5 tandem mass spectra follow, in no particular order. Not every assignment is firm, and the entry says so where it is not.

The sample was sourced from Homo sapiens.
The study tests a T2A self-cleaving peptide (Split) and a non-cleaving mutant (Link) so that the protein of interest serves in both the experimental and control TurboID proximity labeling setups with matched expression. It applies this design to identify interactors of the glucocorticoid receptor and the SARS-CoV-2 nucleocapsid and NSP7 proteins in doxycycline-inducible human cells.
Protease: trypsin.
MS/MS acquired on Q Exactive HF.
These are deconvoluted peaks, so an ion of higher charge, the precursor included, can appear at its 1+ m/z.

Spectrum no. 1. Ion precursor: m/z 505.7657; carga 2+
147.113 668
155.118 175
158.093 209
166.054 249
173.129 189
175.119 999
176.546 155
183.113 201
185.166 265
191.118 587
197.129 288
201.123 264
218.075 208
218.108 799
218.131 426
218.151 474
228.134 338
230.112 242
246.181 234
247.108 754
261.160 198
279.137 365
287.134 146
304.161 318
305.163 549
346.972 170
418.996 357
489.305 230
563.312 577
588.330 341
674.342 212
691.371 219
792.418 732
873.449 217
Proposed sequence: unassigned

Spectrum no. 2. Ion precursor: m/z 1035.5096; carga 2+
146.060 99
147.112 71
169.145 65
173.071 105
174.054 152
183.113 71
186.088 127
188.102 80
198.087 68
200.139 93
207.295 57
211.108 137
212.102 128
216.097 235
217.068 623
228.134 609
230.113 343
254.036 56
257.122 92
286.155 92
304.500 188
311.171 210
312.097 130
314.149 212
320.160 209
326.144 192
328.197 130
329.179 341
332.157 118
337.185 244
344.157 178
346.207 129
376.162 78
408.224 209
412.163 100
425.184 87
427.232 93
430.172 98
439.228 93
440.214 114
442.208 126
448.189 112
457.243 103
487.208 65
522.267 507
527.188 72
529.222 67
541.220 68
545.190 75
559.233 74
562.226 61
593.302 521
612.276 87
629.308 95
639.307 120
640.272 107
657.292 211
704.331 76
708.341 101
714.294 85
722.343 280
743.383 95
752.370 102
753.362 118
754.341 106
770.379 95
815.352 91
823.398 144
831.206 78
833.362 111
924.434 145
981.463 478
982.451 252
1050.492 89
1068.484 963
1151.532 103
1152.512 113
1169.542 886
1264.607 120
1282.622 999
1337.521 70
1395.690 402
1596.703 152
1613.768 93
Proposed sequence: QQTVM[+15.9949]AIATKIALQM[+15.9949]NC[+45.9877]K (confidence 90%)
Peak assignments:
147.11,y1
257.12,b2
439.23,b4-H2O
440.21,b4-NH3
457.24,b4
657.29,b6-H2O
770.38,b7-H2O
982.45,y8
1264.61,y11-H2O
1282.62,y11
1395.69,y12
1613.77,y14

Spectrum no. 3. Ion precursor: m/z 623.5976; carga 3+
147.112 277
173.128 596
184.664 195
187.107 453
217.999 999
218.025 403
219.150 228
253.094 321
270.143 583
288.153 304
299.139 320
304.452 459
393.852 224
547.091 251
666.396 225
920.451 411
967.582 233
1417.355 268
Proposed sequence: no peptide assigned

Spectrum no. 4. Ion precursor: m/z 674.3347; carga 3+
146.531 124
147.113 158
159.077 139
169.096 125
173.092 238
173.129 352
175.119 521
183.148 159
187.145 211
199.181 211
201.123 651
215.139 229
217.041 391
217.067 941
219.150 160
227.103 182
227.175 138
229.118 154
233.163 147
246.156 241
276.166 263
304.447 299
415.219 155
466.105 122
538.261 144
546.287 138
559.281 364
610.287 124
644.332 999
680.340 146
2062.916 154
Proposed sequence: none found

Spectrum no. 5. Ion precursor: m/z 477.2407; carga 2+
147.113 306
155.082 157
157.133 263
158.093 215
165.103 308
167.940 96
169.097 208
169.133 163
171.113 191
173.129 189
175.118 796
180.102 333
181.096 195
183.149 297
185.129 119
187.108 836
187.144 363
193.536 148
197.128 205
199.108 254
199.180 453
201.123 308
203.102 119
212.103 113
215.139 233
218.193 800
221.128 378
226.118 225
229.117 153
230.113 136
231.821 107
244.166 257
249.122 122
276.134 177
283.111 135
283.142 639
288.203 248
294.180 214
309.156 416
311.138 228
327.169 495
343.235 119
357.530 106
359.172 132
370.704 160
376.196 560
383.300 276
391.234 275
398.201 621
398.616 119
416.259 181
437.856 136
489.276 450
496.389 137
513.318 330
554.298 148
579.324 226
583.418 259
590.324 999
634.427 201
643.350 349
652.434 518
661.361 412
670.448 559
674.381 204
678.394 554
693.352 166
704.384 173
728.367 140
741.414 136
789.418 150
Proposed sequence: no peptide assigned